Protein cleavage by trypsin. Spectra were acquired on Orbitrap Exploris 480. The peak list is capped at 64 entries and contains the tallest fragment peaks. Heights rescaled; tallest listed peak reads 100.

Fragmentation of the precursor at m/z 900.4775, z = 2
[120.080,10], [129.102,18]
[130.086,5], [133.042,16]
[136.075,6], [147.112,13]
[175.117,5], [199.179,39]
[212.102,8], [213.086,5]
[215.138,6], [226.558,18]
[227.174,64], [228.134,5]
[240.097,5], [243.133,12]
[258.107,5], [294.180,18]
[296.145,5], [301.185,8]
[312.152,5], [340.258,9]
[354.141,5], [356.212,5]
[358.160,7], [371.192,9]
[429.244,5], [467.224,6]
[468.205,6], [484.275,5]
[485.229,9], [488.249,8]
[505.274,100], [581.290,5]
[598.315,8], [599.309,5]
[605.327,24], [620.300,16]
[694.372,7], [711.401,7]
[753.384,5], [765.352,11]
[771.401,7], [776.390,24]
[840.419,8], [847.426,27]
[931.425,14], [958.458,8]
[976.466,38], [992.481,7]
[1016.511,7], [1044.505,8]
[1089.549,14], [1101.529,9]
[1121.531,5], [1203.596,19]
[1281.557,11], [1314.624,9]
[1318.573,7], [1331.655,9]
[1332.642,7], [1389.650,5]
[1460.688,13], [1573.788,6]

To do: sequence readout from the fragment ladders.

A precursor at m/z 900.4775 with charge 2+ means a neutral mass of 1798.940 Da.

Start at 19.018 (water plus a proton) and follow the y series from the C-terminus:
y1 147.112: +128.094 = K
y2 294.180: +147.068 = F
y4 505.274: +211.094 = tentatively N + P, order unknown
y5 620.300: +115.026 = D
y(n) 776.390: +156.090 = tentatively R, or G + V, order unknown
y(n) 847.426: +71.036 = A
y(n) 976.466: +129.040 = E
y(n) 1089.549: +113.083 = L/I
y(n) 1203.596: +114.047 = N
y(n) 1331.655: +128.059 = Q
y(n) 1460.688: +129.033 = E
y(n) 1573.788: +113.100 = L/I
From the final y ion to the full peptide (MH+): 226.16 = perhaps L/I + L/I

b ladder, starting at 1.007 for a proton, read from the N-terminus:
b2 227.174: +226.167 = perhaps L/I + L/I
b3 340.258: +113.084 = L/I
b(n) 711.401: +371.143 = a gap, not read here

Partial sequence: {226.167}LEQNLEA{156.090}D{211.094}FK. Each L may be isoleucine.

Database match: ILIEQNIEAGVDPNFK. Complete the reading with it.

- IL: calculated 226.168, observed 226.167
- GV: calculated 156.090, observed 156.090
- PN: calculated 211.096, observed 211.094
Peptide mass: 1798.947 Da (calculated).

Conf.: 99%
What each peak is:
- Imm-F, 120.08
- y1-H2O, 129.10
- y1-NH3, 130.09
- y1, 147.11
- a2, 199.18
- int(PN), 212.10
- int(DP), 213.09
- int(IE-CO), 215.14
- b2, 227.17
- int(NI), 228.13
- int(EQ-H2O), 240.10
- int(IE), 243.13
- int(EQ), 258.11
- y2, 294.18
- int(VDP), 312.15
- b3, 340.26
- int(IEQ), 371.19
- int(LIEQ), 484.28
- y4-NH3, 488.25
- y4, 505.27
- y5, 620.30
- b6-NH3, 694.37
- b6, 711.40
- y7, 776.39
- y8, 847.43
- y9-H2O, 958.46
- y9, 976.47
- y10, 1089.55
- y11, 1203.60
- y12-NH3, 1314.62
- y12, 1331.66
- y13, 1460.69
- y14, 1573.79
Probable second peptide in the scan: VRVDEATC(cam)IGC(cam)GVC(cam)ENLC(cam)PDVFK (3+), giving b5 599.31, y5 605.33, y6 765.35, b7 771.40, b8 931.43, y8 992.48, b9 1044.51, b10 1101.53, y9 1121.53, y10 1281.56, b12 1318.57